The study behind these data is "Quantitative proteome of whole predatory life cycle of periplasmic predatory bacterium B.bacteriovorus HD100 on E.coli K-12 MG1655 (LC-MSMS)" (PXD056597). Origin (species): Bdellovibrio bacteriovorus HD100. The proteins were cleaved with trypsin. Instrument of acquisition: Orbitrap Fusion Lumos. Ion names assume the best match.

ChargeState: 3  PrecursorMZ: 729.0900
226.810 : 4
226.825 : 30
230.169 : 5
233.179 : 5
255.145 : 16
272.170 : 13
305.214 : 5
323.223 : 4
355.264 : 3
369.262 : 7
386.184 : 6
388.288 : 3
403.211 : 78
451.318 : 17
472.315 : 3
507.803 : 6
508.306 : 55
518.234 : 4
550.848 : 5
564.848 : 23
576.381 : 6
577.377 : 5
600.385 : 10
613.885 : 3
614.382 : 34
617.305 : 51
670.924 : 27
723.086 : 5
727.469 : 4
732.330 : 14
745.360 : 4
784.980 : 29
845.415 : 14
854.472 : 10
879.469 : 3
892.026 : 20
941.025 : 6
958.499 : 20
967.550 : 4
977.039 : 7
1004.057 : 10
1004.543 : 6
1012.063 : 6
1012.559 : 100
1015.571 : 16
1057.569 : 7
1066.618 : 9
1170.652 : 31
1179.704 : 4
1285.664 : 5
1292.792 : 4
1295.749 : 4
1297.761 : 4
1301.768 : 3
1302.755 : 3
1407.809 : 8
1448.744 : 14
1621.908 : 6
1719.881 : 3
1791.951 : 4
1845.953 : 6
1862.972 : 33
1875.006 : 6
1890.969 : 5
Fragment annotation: y2 +PR = 272.170; y3 +M = 403.211; y4 +D = 518.234; y5 +V = 617.305; y6 +D = 732.330; y7 +L = 845.415; y8 +L = 958.499; y9 +V = 1057.569; y10 +L = 1170.652; y12 +YD = 1448.744; b1^2+ +(+304.21)-K(+304.21) = 369.262; b3^2+ +YD = 508.306; b4^2+ +L = 564.848; b5^2+ +V = 614.382; b6^2+ +L = 670.924; b7^2+ +L = 727.469; b8^2+ +D = 784.980; b10^2+ +VD = 892.026; y2-NH3 = 255.145; y3-NH3 = 386.184; precursor-H2O^3+ = 723.086; cleaved tag = 305.214
Ranking:
1. (+304.21)-K(+304.21)YDLVLLDVDMPR (0.50)
2. (+304.21)-K(+304.21)YDLVILDVDMPR (0.50)
The I/L forms fit the peaks equally well.
Observed mass: 2184.248 Da